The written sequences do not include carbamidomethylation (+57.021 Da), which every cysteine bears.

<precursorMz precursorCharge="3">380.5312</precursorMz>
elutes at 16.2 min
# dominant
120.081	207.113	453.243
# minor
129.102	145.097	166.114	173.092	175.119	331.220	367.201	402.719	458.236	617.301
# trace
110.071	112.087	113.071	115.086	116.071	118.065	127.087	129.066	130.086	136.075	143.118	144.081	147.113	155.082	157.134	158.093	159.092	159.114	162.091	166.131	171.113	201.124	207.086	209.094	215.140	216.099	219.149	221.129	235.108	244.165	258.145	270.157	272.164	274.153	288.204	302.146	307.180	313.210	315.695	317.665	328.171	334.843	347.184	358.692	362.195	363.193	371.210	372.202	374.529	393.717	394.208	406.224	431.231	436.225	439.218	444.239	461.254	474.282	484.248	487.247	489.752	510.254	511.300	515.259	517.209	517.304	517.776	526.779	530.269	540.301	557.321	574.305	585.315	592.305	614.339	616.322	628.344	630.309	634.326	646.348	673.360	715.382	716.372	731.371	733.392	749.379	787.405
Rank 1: SFTAVSTDRR
How sure: almost certain
PTMs: none | Theoretical neutral mass: 1138.5731 Da | Precursor error: -1.2 ppm | Matched intensity: 69% | Bond coverage: 8 of 9 | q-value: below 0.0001 | Order not shown by the fragments: T7-D8
Assignments: 112.087: imm(R-NH3); 120.081: imm(F); 143.118: int(AV-CO); 145.097: int(TA-CO); 155.082: int(TA-H2O); 158.093: y1-NH3; 166.114: y2++; 171.113: int(AV); 173.092: int(TA); 175.119: y1; 207.113: a2; 235.108: b2; 258.145: int(AVS); 274.153: y4++; 313.210: y2-H2O; 317.665: y5++; 331.220: y2; 367.201: y6++; 374.529: precursor-H2O+++; 393.717: y7-H2O++; 394.208: y7-NH3++; 402.719: y7++; 444.239: y8-H2O++; 453.243: y8++; 517.776: y9-H2O++; 526.779: y9++; 530.269: y4-NH3; 617.301: y5-NH3; 634.326: y5; 715.382: y6-H2O; 716.372: y6-NH3; 733.392: y6; 787.405: y7-NH3

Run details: Organisms in this study: Homo sapiens and Mus musculus. Conditions of this sample: strain: C57BL/6; material: cerebellum; genotype: Sacs knockout; extract: whole tissue lysate (8 M urea); method: Orbitrap Exploris 480. Proteins were subjected to digestion with trypsin. Fragmentation by HCD.